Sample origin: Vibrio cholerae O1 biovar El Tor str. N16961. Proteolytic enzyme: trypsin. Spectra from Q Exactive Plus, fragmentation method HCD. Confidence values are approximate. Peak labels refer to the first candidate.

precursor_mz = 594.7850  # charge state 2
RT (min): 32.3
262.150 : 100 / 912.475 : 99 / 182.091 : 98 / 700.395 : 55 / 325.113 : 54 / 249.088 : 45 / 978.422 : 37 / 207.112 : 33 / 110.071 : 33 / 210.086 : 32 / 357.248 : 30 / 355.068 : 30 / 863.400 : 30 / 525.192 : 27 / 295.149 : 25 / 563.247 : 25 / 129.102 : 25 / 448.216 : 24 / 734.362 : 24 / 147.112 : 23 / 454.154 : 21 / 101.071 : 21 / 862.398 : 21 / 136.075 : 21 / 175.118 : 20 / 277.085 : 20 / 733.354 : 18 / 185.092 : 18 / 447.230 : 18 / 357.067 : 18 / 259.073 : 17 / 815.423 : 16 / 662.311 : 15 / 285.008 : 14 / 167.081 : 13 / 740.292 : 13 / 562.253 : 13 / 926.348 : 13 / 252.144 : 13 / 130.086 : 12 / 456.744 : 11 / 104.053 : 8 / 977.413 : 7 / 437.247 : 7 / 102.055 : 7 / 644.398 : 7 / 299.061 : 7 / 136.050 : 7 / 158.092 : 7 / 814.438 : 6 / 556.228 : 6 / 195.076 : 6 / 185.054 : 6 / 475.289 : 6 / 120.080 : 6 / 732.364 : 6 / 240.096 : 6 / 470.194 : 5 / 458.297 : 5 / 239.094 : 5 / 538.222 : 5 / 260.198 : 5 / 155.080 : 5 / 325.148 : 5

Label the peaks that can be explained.
y1: 147.11
y2: 260.20
y3: 357.25
y4: 458.30
y6: 700.40
y7: 815.42
y8: 912.48
y8++: 456.74
b2: 277.09
y1-H2O: 129.10
y1-NH3: 130.09
b2-H2O: 259.07
a2: 249.09
imm. Q: 101.07
imm. E: 102.06
imm. M: 104.05

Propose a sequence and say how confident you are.
M[Oxidation]EPDNQTPLK [firm]